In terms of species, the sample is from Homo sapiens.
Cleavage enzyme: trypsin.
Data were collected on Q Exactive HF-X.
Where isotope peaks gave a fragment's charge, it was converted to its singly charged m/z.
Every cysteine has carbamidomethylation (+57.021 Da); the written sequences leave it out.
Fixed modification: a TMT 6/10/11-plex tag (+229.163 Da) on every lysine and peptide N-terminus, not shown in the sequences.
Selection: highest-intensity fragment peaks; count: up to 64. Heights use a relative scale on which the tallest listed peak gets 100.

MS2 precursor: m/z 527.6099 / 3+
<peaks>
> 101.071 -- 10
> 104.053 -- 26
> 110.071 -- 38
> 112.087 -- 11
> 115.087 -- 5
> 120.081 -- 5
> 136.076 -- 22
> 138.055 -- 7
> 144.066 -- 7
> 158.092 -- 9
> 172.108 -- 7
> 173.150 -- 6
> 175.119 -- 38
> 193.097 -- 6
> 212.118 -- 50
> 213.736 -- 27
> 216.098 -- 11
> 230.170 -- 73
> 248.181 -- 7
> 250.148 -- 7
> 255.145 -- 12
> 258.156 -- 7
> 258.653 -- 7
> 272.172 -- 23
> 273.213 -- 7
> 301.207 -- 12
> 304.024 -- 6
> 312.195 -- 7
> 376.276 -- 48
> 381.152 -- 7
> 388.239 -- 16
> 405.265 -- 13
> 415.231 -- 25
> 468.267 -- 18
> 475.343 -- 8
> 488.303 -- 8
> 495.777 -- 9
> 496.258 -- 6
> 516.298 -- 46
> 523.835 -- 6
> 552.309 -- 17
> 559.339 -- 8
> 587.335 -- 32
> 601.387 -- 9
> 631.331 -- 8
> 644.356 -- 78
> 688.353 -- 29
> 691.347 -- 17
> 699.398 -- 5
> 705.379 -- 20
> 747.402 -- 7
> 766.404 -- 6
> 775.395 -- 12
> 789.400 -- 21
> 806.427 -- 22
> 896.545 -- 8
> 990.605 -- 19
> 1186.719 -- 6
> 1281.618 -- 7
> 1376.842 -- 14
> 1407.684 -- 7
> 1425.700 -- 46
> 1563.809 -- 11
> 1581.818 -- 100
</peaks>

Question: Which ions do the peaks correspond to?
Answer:
101.07 immonium Q
104.05 immonium M
112.09 immonium R-NH3
136.08 immonium Y
158.09 y1-NH3+
175.12 y1+
230.17 cleaved tag
255.15 y2-NH3+
272.17 y2+
273.21 a1+
301.21 b1+
388.24 b2+
468.27 y4-NH3+
488.30 a3+
516.30 b3+
559.34 a4+
587.34 b4+
631.33 y5-NH3+
644.36 b5+
688.35 y6-NH3+
705.38 y6+
747.40 a6+
775.40 b6+
789.40 y7-NH3+
806.43 y7+

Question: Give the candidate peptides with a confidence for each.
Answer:
#1 ASQAGMTGYGRPR, 99%

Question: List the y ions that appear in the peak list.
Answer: y1, y2, y6 and y7.

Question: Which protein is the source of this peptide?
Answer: Transgelin (TAGLN, Q01995), residues 185 to 197.

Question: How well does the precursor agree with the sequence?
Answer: Calculation gives m/z 527.6103, hence an error of -0.8 ppm.